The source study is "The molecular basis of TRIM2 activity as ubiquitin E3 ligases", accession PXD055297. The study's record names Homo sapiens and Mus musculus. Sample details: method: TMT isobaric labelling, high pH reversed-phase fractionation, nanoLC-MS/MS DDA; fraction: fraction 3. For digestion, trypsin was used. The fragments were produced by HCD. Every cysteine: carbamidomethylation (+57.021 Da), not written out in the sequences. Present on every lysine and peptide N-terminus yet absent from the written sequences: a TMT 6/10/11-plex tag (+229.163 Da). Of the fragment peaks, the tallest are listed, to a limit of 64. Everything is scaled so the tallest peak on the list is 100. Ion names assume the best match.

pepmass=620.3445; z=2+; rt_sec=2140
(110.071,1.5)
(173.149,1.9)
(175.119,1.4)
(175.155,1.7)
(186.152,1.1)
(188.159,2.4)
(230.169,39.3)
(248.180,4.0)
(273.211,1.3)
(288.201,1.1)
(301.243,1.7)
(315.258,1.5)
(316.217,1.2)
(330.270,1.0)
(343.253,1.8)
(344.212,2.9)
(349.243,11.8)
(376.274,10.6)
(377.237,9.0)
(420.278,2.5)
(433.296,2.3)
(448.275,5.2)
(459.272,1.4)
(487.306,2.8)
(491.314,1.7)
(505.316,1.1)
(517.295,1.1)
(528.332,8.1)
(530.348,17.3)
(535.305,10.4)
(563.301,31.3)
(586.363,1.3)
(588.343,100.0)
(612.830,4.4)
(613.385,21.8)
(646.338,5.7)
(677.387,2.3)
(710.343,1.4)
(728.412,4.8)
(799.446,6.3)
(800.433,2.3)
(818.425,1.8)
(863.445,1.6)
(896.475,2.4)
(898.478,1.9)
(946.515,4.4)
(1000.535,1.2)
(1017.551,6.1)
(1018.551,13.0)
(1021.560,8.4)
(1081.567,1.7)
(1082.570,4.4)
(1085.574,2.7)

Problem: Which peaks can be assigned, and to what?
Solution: parent-CH4SO++ 588.34 | whole tag 230.17 | b3 563.30 | y4-CH4SO 613.39 | y3 530.35 | a1 349.24 | y1 376.27 | a3 535.31 | b1 377.24 | y6-CH4SO 799.45 | b4-CH4SO 646.34 | b2 448.28 | y5-CH4SO 728.41 | a2 420.28 | y2 433.30 | y4 677.39 | y6 863.45 | b4 710.34

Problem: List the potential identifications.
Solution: FADM(ox)PGK
Reliability: very high, 99%
Competing matches: n/a

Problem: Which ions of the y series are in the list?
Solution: y1, y2, y3, y4 and y6.

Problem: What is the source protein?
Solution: WW domain-binding protein 11 (WBP11, Q9Y2W2, Homo sapiens), residues 310 to 316; it is shared, with other genes numbering 1.

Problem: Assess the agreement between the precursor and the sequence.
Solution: With a calculated m/z of 620.3440, the error comes to +0.8 ppm.

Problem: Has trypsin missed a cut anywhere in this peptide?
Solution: No.